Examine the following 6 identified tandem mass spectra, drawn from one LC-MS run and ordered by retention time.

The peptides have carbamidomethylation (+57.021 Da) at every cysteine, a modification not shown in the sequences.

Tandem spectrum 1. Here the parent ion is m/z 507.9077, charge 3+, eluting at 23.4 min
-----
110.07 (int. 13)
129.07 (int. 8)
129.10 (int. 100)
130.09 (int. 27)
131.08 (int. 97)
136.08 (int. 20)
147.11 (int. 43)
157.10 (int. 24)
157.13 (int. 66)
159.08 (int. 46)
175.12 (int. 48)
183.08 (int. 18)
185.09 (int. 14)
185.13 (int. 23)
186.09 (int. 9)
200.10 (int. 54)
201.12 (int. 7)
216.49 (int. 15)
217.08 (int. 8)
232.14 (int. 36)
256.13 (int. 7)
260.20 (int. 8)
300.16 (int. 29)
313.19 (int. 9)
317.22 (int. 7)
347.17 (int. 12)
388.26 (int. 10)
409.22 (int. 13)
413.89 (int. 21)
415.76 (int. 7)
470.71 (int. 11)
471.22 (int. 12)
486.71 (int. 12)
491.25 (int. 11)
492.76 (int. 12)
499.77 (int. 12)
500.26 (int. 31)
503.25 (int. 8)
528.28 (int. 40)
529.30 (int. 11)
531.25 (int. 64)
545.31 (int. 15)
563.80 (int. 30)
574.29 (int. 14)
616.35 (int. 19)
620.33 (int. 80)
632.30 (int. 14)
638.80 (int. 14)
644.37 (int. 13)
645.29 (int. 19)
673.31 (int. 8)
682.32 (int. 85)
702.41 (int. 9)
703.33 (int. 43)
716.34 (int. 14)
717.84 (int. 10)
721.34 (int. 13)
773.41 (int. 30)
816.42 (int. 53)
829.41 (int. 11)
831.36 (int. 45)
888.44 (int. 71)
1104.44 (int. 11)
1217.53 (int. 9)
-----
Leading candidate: SASEEDRETEAGLK
Posterior probability: 0.99
Competing matches: -
Labelled peaks: {"129.10": "y1-H2O", "130.09": "y1-NH3", "131.08": "a2", "147.11": "y1", "159.08": "b2", "260.20": "y2", "317.22": "y3", "388.26": "y4", "574.29": "y10^2+", "638.80": "y11^2+", "673.31": "y12-H2O^2+", "682.32": "y12^2+", "717.84": "y13^2+"}

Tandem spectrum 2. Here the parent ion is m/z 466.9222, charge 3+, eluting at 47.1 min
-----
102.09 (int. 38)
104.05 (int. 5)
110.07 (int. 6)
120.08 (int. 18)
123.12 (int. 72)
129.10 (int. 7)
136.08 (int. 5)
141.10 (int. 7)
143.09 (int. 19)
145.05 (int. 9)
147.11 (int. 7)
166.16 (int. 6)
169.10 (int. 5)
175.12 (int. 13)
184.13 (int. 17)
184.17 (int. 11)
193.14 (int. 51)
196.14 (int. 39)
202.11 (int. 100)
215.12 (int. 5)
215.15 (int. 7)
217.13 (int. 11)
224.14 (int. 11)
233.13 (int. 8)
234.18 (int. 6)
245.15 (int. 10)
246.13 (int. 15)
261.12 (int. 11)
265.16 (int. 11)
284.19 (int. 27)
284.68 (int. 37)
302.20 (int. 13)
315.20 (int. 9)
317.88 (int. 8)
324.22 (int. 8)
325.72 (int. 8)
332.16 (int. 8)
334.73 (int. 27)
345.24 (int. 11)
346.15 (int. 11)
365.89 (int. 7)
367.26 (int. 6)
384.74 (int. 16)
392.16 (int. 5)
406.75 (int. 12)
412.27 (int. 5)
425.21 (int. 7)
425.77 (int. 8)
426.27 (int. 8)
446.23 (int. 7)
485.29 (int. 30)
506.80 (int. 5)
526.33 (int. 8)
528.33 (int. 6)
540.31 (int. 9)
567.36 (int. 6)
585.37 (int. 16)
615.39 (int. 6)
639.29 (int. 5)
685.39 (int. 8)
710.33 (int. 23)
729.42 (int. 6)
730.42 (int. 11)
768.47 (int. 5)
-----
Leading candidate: PAGQAMLDALQRK
Posterior probability: 0.90
Competing matches: -
Labelled peaks: {"104.05": "imm. M", "129.10": "y1-H2O", "141.10": "a2", "147.11": "y1", "169.10": "b2", "425.21": "b5", "615.39": "y5", "730.42": "y6"}

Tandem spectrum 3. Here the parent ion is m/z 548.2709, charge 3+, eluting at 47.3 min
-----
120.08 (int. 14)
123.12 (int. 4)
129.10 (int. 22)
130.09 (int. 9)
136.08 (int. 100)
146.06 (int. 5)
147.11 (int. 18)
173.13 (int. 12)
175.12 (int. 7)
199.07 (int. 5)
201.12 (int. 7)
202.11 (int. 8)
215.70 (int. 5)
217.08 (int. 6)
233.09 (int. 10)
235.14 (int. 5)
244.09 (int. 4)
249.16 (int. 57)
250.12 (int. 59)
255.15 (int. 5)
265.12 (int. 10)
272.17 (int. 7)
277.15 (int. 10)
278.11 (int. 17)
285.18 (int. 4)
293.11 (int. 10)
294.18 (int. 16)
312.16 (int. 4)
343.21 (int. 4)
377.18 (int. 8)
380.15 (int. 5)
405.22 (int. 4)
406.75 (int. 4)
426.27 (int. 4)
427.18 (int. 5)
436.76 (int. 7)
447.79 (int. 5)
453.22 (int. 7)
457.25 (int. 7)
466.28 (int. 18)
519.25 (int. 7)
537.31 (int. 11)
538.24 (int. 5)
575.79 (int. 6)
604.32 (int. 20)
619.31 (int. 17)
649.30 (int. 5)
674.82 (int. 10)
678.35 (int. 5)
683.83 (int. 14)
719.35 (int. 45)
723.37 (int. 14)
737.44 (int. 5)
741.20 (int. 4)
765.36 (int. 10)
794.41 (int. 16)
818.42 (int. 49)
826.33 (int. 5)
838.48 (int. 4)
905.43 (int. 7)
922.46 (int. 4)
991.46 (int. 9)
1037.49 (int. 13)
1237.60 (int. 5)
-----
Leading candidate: LYESLDQAGKDEFK
Posterior probability: 0.99
Competing matches: -
Labelled peaks: {"120.08": "imm. F", "129.10": "y1-H2O", "130.09": "y1-NH3", "136.08": "imm. Y", "147.11": "y1", "173.13": "internal SL-CO", "199.07": "internal ES-H2O", "201.12": "internal SL", "217.08": "internal ES", "244.09": "internal DQ", "249.16": "a2", "265.12": "internal YE-CO", "277.15": "b2", "293.11": "internal YE", "294.18": "y2", "380.15": "internal YES", "405.22": "y3-H2O", "453.22": "y8-NH3^2+", "519.25": "y9^2+", "575.79": "y10^2+", "619.31": "y11^2+", "674.82": "y12-H2O^2+", "683.83": "y12^2+", "723.37": "y6", "765.36": "y13^2+", "794.41": "y7", "905.43": "y8-NH3", "922.46": "y8", "1037.49": "y9", "1237.60": "y11"}
Looks chimeric with: NYVDFNAPR/2 at m/z 548.27, with y1 175.12, y2 272.17, b2 278.11, y3 343.21, b3 377.18, y4 457.25, y5 604.32, y6 719.35, y7 818.42

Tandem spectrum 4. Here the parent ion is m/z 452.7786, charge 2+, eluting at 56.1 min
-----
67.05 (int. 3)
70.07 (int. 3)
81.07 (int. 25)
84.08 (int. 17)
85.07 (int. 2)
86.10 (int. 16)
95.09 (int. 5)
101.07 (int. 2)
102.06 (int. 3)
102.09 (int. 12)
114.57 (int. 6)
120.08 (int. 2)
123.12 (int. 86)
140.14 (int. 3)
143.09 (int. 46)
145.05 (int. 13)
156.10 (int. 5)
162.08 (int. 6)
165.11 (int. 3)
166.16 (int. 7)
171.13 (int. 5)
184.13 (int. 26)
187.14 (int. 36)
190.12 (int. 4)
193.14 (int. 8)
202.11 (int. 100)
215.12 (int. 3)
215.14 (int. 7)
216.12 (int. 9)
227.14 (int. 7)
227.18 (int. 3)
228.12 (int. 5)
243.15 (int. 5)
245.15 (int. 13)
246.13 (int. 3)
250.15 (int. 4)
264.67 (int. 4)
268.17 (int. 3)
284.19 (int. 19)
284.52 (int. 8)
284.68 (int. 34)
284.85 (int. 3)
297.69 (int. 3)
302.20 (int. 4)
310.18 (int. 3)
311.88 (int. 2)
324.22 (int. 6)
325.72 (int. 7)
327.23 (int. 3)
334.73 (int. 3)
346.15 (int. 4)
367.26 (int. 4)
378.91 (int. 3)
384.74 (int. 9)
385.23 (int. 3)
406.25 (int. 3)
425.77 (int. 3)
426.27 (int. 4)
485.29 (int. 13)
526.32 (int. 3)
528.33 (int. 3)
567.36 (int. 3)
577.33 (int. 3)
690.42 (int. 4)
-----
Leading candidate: TLLGPLYK
Posterior probability: 0.90
Competing matches: -
Labelled peaks: {"70.07": "imm. P", "84.08": "imm. K-NH3", "86.10": "imm. L/I", "187.14": "a2", "215.14": "b2", "310.18": "y2", "577.33": "y5", "690.42": "y6"}

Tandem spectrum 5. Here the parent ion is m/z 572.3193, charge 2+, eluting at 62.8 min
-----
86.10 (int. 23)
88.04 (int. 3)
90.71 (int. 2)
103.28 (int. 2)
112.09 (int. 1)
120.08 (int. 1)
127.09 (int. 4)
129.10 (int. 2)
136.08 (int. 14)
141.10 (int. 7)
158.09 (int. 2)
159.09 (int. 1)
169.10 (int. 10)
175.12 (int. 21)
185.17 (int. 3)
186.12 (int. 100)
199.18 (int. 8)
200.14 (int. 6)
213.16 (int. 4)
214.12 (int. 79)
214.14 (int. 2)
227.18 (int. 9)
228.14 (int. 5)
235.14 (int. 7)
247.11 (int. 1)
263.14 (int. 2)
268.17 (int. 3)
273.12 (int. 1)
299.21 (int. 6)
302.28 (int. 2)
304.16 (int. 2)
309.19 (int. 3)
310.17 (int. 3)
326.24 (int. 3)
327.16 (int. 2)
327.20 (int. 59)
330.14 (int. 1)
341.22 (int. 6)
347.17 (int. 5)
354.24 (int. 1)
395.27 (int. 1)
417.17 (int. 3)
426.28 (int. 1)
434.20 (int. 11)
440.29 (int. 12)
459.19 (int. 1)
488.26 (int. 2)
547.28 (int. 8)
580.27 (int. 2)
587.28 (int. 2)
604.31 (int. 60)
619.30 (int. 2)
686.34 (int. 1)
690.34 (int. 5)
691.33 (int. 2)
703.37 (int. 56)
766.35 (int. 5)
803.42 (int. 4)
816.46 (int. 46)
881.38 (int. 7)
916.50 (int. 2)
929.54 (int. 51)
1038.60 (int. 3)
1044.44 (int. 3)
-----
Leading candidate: NLLLAMAGNAR
Posterior probability: 0.90
Competing matches: -
Labelled peaks: {"86.10": "imm. L/I", "112.09": "imm. R-NH3", "158.09": "y1-NH3", "175.12": "y1", "200.14": "a2", "228.14": "b2", "341.22": "b3", "488.26": "y5", "619.30": "y6", "690.34": "y7", "803.42": "y8", "916.50": "y9"}
Looks chimeric with: NVLLVGLSGDR/2 at m/z 571.83, with b2 214.12, b3 327.20, y3 347.17, y4 434.20, b4 440.29, y5 547.28, y6 604.31, y7 703.37, y8 816.46, y9 929.54

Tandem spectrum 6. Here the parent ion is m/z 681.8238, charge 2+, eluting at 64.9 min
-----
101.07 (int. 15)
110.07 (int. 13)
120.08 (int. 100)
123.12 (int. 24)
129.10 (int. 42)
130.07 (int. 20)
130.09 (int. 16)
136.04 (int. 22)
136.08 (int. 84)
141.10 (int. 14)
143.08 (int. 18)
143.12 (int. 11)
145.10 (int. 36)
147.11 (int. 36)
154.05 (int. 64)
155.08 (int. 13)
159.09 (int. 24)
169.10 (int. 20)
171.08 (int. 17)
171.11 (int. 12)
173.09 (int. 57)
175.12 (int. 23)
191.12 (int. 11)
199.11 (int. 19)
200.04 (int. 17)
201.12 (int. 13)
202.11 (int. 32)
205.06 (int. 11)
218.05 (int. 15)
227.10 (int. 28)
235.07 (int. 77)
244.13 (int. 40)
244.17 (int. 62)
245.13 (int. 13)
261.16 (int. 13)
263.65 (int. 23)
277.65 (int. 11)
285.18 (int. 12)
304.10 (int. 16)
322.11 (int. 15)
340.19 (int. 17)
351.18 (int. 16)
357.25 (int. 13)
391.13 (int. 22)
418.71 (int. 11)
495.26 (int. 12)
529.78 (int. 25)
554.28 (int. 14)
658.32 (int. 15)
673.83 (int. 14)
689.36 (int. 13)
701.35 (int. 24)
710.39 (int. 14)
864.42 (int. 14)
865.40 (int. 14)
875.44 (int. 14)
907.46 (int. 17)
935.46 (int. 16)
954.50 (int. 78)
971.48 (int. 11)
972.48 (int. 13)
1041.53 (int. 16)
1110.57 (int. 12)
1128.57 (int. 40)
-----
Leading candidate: SM(+15.99)SSPFTSFSLR
Posterior probability: 0.90
Competing matches: -
Labelled peaks: {"120.08": "imm. F", "171.08": "b2-CH4SO", "175.12": "y1", "235.07": "b2", "304.10": "b3-H2O", "322.11": "b3", "391.13": "b4-H2O", "710.39": "y6", "954.50": "y8", "1041.53": "y9", "1128.57": "y10"}
Looks chimeric with: RHPYFYAPELLYYANK/3 at m/z 682.35, with y1 147.11, y2 261.16, y4 495.26, b4 554.28, y5 658.32, b5 701.35, b6 864.42, b7 935.46

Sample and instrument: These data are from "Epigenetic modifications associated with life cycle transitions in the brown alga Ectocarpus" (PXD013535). The analysed material came from Ectocarpus siliculosus. Sample details: strain: Ec32; material: histones from isolated nuclei; extract: acid-extracted histones, SDS-PAGE gel band, protease digest. Cleavage enzyme: trypsin. The instrument was Q Exactive HF-X, and the fragmentation method was HCD.